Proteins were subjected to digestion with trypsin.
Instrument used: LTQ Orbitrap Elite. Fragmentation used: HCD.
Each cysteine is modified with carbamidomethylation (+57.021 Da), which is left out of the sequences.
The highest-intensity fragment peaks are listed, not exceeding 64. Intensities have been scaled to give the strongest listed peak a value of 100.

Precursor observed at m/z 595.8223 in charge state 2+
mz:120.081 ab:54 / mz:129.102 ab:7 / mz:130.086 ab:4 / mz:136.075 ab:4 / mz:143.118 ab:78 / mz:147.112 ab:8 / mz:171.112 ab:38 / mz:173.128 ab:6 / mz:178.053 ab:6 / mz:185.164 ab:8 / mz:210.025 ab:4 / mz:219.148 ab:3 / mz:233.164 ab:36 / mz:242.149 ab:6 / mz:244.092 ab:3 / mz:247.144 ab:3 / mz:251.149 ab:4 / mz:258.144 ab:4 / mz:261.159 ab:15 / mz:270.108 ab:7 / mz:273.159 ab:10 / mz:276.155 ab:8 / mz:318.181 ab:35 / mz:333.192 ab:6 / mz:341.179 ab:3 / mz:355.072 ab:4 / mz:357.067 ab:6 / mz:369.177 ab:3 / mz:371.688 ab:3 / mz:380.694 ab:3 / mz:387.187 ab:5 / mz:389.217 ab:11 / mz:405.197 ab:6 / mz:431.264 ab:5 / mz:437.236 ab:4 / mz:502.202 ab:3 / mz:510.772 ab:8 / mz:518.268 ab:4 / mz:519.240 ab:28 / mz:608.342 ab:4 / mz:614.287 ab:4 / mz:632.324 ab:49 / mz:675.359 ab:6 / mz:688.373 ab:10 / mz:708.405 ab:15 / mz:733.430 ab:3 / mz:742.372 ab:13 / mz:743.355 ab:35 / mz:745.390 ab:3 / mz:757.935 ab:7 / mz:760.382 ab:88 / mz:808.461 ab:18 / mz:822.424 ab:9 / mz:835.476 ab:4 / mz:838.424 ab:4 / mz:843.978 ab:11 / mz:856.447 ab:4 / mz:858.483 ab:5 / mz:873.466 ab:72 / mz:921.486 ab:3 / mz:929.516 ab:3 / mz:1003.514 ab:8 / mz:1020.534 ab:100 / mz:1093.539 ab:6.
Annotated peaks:
y1 +K: 147.112
y2 +E: 276.155
y3 +E: 405.197
y4 +N: 519.240
y5 +L: 632.324
y6 +Q: 760.382
y6(2+): 380.694
y7 +L: 873.466
y7(2+): 437.236
y8 +F: 1020.534
y8(2+): 510.772
b2 +AV: 171.112
b3 +F: 318.181
b4 +L: 431.264
y1-18: 129.102
y1-17: 130.086
y2-18: 258.144
y3-18: 387.187
y6-18: 742.372
y6-17: 743.355
y6-18(2+): 371.688
y7-17: 856.447
y8-17: 1003.514
a2: 143.118
int VF-28: 219.148
int FL-28: 233.164
int LQ: 242.149
int NE: 244.092
int VF: 247.144
int FL: 261.159
int FLQ: 389.217
immonium F: 120.081
Rank 1: AVFLQLNEEK
P(correct): 0.99
Modifications: none
Elemental formula: C54H87N13O17
Calculated mass: 1189.6343 Da
Precursor mass error: -3.6 ppm
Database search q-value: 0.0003
Observed mass: 1189.630 Da
Order taken from the database: A1-V2